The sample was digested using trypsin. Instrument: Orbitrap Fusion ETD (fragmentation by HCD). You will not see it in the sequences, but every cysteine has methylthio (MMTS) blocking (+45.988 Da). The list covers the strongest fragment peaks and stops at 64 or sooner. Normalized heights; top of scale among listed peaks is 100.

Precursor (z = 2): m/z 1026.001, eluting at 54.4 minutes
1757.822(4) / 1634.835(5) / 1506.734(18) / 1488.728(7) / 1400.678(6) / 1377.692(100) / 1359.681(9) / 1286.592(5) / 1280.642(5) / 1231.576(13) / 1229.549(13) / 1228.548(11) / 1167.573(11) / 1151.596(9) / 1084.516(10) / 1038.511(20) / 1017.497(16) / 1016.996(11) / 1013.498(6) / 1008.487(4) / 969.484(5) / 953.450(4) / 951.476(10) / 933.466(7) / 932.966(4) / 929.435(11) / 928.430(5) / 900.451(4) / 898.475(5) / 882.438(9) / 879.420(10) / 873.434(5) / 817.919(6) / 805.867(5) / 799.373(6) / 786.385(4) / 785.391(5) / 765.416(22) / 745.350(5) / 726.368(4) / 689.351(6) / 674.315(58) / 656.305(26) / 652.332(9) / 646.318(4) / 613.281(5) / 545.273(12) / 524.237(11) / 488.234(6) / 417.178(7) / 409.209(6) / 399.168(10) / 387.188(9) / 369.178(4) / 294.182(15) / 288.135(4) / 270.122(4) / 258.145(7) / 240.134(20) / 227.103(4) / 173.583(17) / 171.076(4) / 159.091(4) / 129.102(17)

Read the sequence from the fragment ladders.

Precursor: m/z 1026.001; charge: 2+; neutral mass: 2049.987 Da.

From a start of water plus a proton (19.018), the y ions read from the C-terminal end:
y2 294.182: +275.164 = possibly F + K (order not shown)
y3 409.209: +115.027 = D
y4 524.237: +115.028 = D
y5 652.332: +128.095 = K
y6 765.416: +113.084 = L/I
y? 951.476: +186.060 = possibly W, or A + D, or E + G (order not shown)
y? 1038.511: +87.035 = S
y? 1151.596: +113.085 = L/I
y? 1280.642: +129.046 = E
y? 1377.692: +97.050 = P
y? 1506.734: +129.042 = E
y? 1634.835: +128.101 = K
Difference between MH+ and the last y ion: 416.16 = a stretch that the mass alone does not identify

Series: b; read from: N-terminus; start: a proton (1.007):
b2 288.135: +287.128 = possibly M + R, or T + W (order not shown)
b3 417.178: +129.043 = E
b4 545.273: +128.095 = K
b5 674.315: +129.042 = E
b? 1013.498: +339.183 = a stretch that the mass alone does not identify
b? 1286.592: +273.094 = possibly S + W (order not shown)
b? 1757.822: +471.230 = a stretch that the mass alone does not identify
Last b -> MH+ - H2O (whole peptide): 275.16 = possibly F + K (order not shown)

Partial sequence: [287.128 Da]EKEPELS[186.060 Da]LKDD[275.164 Da]. L = Leu or Ile.

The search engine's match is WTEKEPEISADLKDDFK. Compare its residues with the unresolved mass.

Gap 287.128 -> WT (287.127)
Gap 186.060 -> AD (186.064)
Gap 275.164 -> FK (275.163)
The peptide's calculated mass is 2049.990 Da.

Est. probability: 99%
Fragment annotation:
294.182: y2 +FK
409.209: y3 +D
524.237: y4 +D
652.332: y5 +K
765.416: y6 +L
951.476: y8 +AD
1038.511: y9 +S
1151.596: y10 +I
1280.642: y11 +E
1377.692: y12 +P
689.351: y12^2
1506.734: y13 +E
1634.835: y14 +K
817.919: y14^2
882.438: y15^2 +E
932.966: y16^2 +T
288.135: b2 +WT
417.178: b3 +E
545.273: b4 +K
674.315: b5 +E
1013.498: b8 +PEI
1286.592: b11 +SAD
1757.822: b15
879.420: b15^2
129.102: y1-H2O
933.466: y8-H2O
1359.681: y12-H2O
1488.728: y13-H2O
873.434: y15-H2O^2
270.122: b2-H2O
399.168: b3-H2O
656.305: b5-H2O
646.318: a5
1016.996: parent-H2O^2
1017.497: parent-NH3^2
227.103: internal-EP
240.134: internal-EK-H2O
258.145: internal-EK
369.178: internal-EKE-H2O
387.188: internal-EKE
488.234: internal-TEKE
613.281: internal-PEISAD
159.091: imm. W